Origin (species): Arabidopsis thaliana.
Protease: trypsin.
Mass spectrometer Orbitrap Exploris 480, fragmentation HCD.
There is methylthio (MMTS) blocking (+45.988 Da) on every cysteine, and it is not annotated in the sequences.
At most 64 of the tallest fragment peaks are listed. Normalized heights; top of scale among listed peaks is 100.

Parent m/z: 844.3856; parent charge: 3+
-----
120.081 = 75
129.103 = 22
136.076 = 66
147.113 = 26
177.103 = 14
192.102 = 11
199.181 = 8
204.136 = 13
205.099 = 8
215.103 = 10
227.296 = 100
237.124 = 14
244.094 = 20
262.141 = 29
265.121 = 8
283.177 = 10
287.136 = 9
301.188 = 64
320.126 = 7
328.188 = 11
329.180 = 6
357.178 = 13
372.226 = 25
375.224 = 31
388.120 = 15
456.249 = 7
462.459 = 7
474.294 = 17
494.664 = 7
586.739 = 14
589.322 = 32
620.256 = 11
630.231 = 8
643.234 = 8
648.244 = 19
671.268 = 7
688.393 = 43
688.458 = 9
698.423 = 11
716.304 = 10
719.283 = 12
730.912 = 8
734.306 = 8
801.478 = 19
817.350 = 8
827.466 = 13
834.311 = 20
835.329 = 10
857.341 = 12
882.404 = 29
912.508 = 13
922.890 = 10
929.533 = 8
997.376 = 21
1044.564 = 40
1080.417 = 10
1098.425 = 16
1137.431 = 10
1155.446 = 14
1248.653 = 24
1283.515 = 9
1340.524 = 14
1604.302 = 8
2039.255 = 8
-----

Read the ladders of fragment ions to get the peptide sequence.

The precursor sits at m/z 844.3856 with charge 3+, so the neutral mass is 2530.135 Da.

For the y series, read from the C-terminus and start from water plus a proton (19.018):
y1 147.113: +128.095 = K
y2 262.141: +115.028 = D
y3 375.224: +113.083 = L/I
y4 474.294: +99.070 = V
y5 589.322: +115.028 = D
y6 688.393: +99.071 = V
y7 801.478: +113.085 = L/I
y8 929.533: +128.055 = Q
y9 1044.564: +115.031 = D
y11 1248.653: +204.089 = a gap that may be F + G (this step gives no order)
The whole peptide (MH+) lies 1282.49 above the last y ion, matching a gap (residues unknown)

Reading from the N-terminal end, the b series starts at a proton (1.007):
b2 265.121: +264.114 = a gap that may be T + Y (this step gives no order)
b 648.244: +383.123 = a gap (residues unknown)
b 719.283: +71.039 = A
b 834.311: +115.028 = D
b 997.376: +163.065 = Y
b 1098.425: +101.049 = T
b 1155.446: +57.021 = G
b 1283.515: +128.069 = Q
b 1340.524: +57.009 = G

Joining the ladders at b 1340.524 and y 1044.564: 147.06 = F

From these steps alone: [264.114][383.123]ADYTGQGFDQLVDVLDK. Any L could be I.

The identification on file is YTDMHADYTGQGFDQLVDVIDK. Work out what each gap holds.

264.114 = YT (calculated 264.111)
383.123 = DMH (calculated 383.126)
Whole peptide: calculated 2530.132 Da, measured 2530.135.

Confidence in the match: 0.99
Explained peaks:
ion	m/z
imm F	120.081
y1-H2O	129.103
imm Y	136.076
y1	147.113
GF-CO internal	177.103
GF internal	205.099
VD internal	215.103
a2	237.124
DQ internal	244.094
y2	262.141
b2	265.121
TGQ internal	287.136
GFD internal	320.126
LVD internal	328.188
DQL internal	357.178
y3	375.224
DQLV internal	456.249
y4	474.294
y5	589.322
a5	620.256
b5-H2O	630.231
b5	648.244
y6	688.393
b6	719.283
y7	801.478
b7	834.311
y8-NH3	912.508
y8	929.533
b8	997.376
y9	1044.564
b9-H2O	1080.417
b9	1098.425
b10-H2O	1137.431
b10	1155.446
y11	1248.653
b11	1283.515
b12	1340.524